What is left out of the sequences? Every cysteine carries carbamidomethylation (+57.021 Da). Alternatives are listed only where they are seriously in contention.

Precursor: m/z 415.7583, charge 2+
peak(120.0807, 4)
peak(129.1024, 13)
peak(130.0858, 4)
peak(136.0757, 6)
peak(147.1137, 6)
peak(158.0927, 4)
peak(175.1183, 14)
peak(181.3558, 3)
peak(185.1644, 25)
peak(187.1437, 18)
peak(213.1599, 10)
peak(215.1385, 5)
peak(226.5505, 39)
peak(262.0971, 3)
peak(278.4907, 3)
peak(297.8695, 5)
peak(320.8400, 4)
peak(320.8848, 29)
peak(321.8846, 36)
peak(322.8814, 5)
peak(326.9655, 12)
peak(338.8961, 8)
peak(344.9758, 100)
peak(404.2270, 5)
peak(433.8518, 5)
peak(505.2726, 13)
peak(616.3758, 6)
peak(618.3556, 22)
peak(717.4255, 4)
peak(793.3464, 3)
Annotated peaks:
185.16 → a2
618.36 → y6
175.12 → y1
505.27 → y5
213.16 → b2
404.23 → y4
717.43 → y7
158.09 → y1-NH3
First choice: LVLTGTAR
Assignment confidence: confident, 99%
Formula: C36H67N11O11; Calculated monoisotopic mass: 829.5022 Da; Error: -0.1 ppm; Bond coverage: 5 of 7; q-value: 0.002; Neutral mass: 829.502 Da; Order taken from the database: G5-A7

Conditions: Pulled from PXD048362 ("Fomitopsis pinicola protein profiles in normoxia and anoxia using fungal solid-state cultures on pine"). The sample under study is from Fomitopsis pinicola. The digestion used trypsin. Run on Orbitrap Exploris 480.